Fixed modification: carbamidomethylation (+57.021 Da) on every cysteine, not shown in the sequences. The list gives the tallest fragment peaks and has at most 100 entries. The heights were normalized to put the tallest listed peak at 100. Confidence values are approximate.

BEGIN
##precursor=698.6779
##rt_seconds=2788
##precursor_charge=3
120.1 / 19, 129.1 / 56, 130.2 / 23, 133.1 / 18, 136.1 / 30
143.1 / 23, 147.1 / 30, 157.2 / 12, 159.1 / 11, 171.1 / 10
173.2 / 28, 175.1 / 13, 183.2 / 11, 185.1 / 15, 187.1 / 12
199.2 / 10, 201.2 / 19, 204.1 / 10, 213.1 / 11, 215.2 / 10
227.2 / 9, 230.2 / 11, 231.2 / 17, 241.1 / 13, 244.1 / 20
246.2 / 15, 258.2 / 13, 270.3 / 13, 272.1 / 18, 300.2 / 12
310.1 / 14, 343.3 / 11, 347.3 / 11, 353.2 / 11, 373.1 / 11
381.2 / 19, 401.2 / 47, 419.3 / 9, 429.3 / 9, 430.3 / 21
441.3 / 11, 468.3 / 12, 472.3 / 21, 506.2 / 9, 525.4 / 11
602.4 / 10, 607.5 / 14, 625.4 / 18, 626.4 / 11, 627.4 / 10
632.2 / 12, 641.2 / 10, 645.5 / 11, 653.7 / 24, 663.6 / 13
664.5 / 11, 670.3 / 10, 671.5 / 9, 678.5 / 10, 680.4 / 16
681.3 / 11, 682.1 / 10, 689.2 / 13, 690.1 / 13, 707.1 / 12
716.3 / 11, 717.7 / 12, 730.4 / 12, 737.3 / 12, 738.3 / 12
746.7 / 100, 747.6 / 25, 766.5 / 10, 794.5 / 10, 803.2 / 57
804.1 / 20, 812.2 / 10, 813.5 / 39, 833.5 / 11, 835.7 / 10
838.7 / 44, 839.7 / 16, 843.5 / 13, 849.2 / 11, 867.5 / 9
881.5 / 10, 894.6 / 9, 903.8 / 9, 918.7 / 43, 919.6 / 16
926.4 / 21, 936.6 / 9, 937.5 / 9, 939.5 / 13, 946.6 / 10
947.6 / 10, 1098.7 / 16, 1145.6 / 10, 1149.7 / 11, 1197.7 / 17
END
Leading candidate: EECALGERPLSQVYDTVK [99%]
Elemental formula: C89H144N24O32S | Monoisotopic mass: 2093.0099 Da | Cleavages seen: 11 of 17 | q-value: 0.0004 | Protein: Uncharacterized protein (A0A913XD70) | Species: Exaiptasia diaphana | Precursor neutral mass: 2093.012 Da
Fragment matches:
- 129.1: y1-H2O
- 136.1: immonium Y
- 147.1: y1
- 231.2: a2
- 241.1: b2-H2O
- 246.2: y2
- 347.3: y3
- 401.2: b3-H2O
- 625.4: y5
- 653.7: y11++
- 746.7: y13++
- 803.2: y14++
- 838.7: y15++
- 918.7: y16++
- 939.5: y8
- 1149.7: y10

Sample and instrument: The sample under study is from Exaiptasia diaphana. The protease here was trypsin. Instrument used: Orbitrap Fusion Lumos. Fragmentation used: HCD. MS2 resolution: low (0.5 m/z tolerance).